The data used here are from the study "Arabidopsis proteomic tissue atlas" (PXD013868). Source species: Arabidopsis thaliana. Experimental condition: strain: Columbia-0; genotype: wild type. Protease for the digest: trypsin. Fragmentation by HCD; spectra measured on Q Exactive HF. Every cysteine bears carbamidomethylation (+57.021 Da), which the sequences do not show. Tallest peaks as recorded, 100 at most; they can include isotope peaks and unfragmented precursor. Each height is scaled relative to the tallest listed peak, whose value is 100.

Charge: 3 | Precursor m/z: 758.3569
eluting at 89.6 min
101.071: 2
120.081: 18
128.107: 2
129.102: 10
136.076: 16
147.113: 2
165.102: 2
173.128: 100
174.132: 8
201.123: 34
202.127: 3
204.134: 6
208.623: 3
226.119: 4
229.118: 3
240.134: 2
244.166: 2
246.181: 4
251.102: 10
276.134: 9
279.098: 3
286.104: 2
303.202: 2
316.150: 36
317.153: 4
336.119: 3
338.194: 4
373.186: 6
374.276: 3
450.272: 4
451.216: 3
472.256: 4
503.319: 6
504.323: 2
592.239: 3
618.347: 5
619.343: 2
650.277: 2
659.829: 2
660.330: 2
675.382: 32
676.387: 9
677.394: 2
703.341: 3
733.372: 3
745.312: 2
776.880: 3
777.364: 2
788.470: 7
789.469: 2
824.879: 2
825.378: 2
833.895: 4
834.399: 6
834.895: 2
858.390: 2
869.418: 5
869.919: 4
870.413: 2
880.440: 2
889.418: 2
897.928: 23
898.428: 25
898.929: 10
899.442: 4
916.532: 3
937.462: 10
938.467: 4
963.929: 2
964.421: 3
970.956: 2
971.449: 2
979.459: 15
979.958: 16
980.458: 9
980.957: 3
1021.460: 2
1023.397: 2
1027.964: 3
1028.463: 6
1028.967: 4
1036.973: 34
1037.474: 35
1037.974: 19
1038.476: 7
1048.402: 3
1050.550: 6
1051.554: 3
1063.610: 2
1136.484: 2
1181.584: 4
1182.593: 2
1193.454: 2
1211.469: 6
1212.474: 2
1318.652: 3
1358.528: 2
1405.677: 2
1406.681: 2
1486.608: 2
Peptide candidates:
#1 SLDYGANFSHMLGFDDEKVK 99%
Modifications: none; Error: +0.8 ppm; Explained intensity: 77%; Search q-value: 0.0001; Order taken from the database: S1-L2
Fragment matches:
imm F 120.081
y1-18 129.102
imm Y 136.076
y1 147.113
a2 173.128
a2 13C 174.132
b2 201.123
b2 13C 202.127
int(LD) 229.118
y2 246.181
int(DY-28) 251.102
int(DY) 279.098
b3 316.150
b3 13C 317.153
int(DYG) 336.119
y3 374.276
y4 503.319
y4 13C 504.323
y5 618.347
y11(2+) 659.829
y11(2+) 13C 660.330
y12(2+) 703.341
y6 733.372
y13(2+) 776.880
y14(2+) 833.895
y14(2+) 13C 834.399
y14(2+) 13C2 834.895
y15(2+) 869.418
y15(2+) 13C 869.919
y7 880.440
y16-17(2+) 889.418
y16(2+) 897.928
y16(2+) 13C 898.428
y16(2+) 13C2 898.929
y8 937.462
y8 13C 938.467
y17(2+) 979.459
y17(2+) 13C 979.958
y17(2+) 13C2 980.458
y17(2+) 13C3 980.957
y18-18(2+) 1027.964
y18-17(2+) 1028.463
y18-17(2+) 13C 1028.967
y18(2+) 1036.973
y18(2+) 13C 1037.474
y18(2+) 13C2 1037.974
y18(2+) 13C3 1038.476
y9 1050.550
y9 13C 1051.554
y10 1181.584
y10 13C 1182.593
y11 1318.652
y12 1405.677
y12 13C 1406.681
Probable second peptide in the scan: DSTEEKGEDGYFQIPQFVGK [z=3] - y2 204.134, y3 303.202, y4 450.272, y6 675.382, y7 788.470, b10 1048.402, b11 1211.469